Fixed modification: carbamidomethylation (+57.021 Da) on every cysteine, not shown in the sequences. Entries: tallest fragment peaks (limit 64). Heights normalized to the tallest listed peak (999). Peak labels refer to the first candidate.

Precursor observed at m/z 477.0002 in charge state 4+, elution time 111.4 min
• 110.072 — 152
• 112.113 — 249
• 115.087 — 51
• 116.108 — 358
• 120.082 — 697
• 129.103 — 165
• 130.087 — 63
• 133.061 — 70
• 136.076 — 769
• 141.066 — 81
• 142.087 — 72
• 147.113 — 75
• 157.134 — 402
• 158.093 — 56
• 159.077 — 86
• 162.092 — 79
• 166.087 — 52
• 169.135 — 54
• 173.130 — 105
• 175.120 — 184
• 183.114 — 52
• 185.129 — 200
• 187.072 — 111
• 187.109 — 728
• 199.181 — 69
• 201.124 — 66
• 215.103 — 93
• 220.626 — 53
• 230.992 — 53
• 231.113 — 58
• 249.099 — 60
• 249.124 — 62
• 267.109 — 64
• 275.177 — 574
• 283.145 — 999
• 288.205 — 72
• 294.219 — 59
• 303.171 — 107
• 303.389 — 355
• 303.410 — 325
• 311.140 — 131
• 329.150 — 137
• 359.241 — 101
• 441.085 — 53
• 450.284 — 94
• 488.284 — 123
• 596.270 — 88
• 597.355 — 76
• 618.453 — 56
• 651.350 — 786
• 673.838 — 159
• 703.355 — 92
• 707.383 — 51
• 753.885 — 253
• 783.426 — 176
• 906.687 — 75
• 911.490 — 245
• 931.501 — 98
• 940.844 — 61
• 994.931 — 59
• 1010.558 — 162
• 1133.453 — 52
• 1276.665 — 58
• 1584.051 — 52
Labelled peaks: y1+ +K 147.113; y3+ +FR 450.284; y4+ +F 597.355; y5+ +W 783.426; y6+ +Q 911.490; y7+ +V 1010.558; y9+ +EH 1276.665; y10++ +E 703.355; y11++ +T 753.885; b2+ +LA 185.129; y1-H2O+ 129.103; y1-NH3+ 130.087; a2+ 157.134; imm H 110.072; imm F 120.082
Match: LADVTEEHVQWFFRK
Assignment confidence: very strong, 99%
Mods: none; Calculated monoisotopic mass: 1903.9581 Da; Matched intensity: 26%; Backbone bonds with an ion: 10 of 14; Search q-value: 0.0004; Source protein: 3-hydroxyisobutyryl-CoA hydrolase, mitochondrial (Hibch, Q86BP1); Observed mass: 1903.972 Da; Stretches of unproven order: L1-A2, D3-V4, E7-H8, F13-R14

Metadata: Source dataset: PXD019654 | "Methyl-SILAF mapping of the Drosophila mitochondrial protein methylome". organism=Drosophila melanogaster. The sample was digested using trypsin. Precursors were fragmented using HCD.